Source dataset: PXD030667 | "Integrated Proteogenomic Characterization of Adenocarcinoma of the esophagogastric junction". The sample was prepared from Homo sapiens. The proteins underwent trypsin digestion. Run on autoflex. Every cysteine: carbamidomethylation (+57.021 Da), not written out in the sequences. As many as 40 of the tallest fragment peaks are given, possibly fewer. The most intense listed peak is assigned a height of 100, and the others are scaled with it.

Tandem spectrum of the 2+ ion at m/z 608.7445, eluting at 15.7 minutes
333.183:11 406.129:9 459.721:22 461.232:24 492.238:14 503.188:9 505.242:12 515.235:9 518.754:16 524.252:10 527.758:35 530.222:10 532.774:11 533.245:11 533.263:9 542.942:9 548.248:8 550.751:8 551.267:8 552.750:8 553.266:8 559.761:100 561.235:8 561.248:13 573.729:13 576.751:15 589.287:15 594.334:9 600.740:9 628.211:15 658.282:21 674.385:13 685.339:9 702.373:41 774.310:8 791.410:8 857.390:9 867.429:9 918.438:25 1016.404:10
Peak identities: {"459.72": "y8-H3PO4++", "461.23": "y4", "530.22": "b5-H3PO4", "559.76": "precursor-H3PO4++", "589.29": "y5", "628.21": "b5", "658.28": "b6-H3PO4", "685.34": "y6-NH3", "702.37": "y6", "857.39": "b8-H3PO4", "918.44": "y8-H3PO4", "1016.40": "y8"}
First choice: AES(ph)M(ox)LQQADK
Probability: 99%
Other contenders: none
Modified residues: phosphorylation on S3 and oxidation on M4 | Elemental formula: C45H78N13O22PS | Calculated mass: 1215.4843 Da | Precursor mass error: -8.1 ppm | Cleavages seen: 4 of 9 | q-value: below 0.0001 | Protein match: Plastin-3 (PLS3, P13797) | Residues: 337-346 | Precursor neutral mass: 1215.474 Da